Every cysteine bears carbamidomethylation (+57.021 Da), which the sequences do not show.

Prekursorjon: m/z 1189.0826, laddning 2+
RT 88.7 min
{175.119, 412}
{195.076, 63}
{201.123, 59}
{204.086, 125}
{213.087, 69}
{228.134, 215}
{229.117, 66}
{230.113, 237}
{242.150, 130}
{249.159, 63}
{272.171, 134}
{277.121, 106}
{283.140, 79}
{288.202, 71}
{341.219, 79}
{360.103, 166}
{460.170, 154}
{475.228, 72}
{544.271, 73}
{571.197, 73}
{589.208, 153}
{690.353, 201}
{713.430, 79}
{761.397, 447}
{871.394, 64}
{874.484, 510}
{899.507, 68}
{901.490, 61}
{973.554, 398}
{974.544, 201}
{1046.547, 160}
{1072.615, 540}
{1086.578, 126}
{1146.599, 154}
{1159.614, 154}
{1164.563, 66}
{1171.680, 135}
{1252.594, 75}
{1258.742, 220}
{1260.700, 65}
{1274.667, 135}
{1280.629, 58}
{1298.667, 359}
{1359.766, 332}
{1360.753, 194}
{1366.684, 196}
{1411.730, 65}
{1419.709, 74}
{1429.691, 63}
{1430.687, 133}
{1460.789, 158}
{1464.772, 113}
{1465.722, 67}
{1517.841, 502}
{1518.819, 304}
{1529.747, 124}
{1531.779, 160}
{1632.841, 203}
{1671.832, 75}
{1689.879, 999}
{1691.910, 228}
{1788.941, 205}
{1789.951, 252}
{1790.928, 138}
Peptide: TQDDEVGDGTTSVVVLACELLR (0.99)
Mods: only the fixed ones
Elemental formula: C98H165N27O39S
Share of listed intensity explained: 57%
Bond coverage: 17 of 21
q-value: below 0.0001
From protein: CCT-beta (DPMN_052626, A0A9D4CLM0)
Position in protein: 88-109
Taxon: Dreissena polymorpha
Residues the ladder does not order: T1-Q2, C18-L20
Assignments: 175.12 = y1, 288.20 = y2, 690.35 = y5, 761.40 = y6, 874.48 = y7, 973.55 = y8, 1072.62 = y9, 1171.68 = y10, 1258.74 = y11, 1359.77 = y12, 1460.79 = y13, 1517.84 = y14, 1632.84 = y15, 1689.88 = y16, 1788.94 = y17, 230.11 = b2, 460.17 = b4, 589.21 = b5, 213.09 = b2-NH3, 571.20 = b5-H2O, 201.12 = internal EV-CO, 229.12 = internal EV, 360.10 = internal DDE, 1789.95 = y17 iso1

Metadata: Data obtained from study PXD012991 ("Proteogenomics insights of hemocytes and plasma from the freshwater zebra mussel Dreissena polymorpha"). The sample was sourced from Dreissena polymorpha. For digestion, trypsin was used. Measured on Q Exactive.